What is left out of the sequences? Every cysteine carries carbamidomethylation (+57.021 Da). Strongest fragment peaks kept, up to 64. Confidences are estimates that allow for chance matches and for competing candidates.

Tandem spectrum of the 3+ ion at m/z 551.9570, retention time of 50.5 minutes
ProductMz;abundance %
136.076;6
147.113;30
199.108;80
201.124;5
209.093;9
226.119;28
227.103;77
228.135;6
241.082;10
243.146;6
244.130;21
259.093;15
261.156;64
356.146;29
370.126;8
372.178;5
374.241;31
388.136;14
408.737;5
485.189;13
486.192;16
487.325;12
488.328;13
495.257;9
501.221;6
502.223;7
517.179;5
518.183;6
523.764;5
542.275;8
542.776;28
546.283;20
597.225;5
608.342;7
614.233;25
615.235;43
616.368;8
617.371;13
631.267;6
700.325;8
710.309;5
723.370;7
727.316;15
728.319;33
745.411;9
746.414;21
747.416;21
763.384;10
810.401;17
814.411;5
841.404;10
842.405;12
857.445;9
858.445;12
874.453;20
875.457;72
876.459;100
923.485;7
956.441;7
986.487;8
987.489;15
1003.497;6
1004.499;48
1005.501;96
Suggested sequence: KMDKVELSDLSFNK, probability 99%
Modified residues: none
Calculated monoisotopic mass: 1652.8444 Da
Precursor error: +2.9 ppm
Cleavages seen: 8 of 13
Residues whose order the peaks leave open: M2-E6, S11-F12
Identified fragments:
147.11 y1
261.16 y2
495.26 y4
608.34 y5
723.37 y6
810.40 y7
923.49 y8
763.38 y13++
523.76 b9++
243.15 y2-H2O
244.13 y2-NH3
546.28 precursor-NH3+++

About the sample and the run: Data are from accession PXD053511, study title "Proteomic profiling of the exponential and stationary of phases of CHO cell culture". Derived from Cricetulus griseus. Sample details: strain: CHO-K1GS (non-antibody producing); material: cell pellet; medium: CD FortiCHO with 4 mM L-glutamine; treatment: cycloheximide before harvest; dose: 100 µg/ml for 5 min; time: 96 h (exponential phase). The proteins had been digested by trypsin. Fragmentation was carried out by HCD, with Orbitrap Eclipse as the instrument.